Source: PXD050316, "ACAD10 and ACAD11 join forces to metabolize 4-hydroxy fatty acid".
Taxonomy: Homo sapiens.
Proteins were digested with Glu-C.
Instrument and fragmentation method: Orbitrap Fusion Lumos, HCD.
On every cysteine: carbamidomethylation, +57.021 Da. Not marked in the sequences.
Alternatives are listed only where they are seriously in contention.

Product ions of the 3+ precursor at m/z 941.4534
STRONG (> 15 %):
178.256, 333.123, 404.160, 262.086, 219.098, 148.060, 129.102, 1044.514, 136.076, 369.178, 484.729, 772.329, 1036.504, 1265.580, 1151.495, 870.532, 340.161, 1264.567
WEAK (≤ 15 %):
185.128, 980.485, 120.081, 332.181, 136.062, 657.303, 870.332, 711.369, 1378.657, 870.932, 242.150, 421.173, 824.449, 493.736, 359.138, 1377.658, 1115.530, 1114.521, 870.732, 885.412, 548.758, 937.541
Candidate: M(ox)NAAPGVDLTQLLNNMRSQYEQLAE
Estimated probability: 90%
Theoretical neutral mass: 2821.3375 Da | Mass error: +0.3 ppm | Backbone bonds with an ion: 10 of 24 | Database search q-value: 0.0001 | Organism: Homo sapiens | Observed mass: 2821.338 Da
Explained peaks:
  333.12 b3
  404.16 b4
  262.09 b2
  219.10 y2
  148.06 y1
  136.08 imm(Y)
  369.18 internal-PGVD
  772.33 b8
  340.16 b4-CH4SO
  185.13 internal-LA
  332.18 y3
  657.30 b7
  242.15 internal-QL
  421.17 internal-QYE
  1115.53 b11 13C
  1114.52 b11
  885.41 b9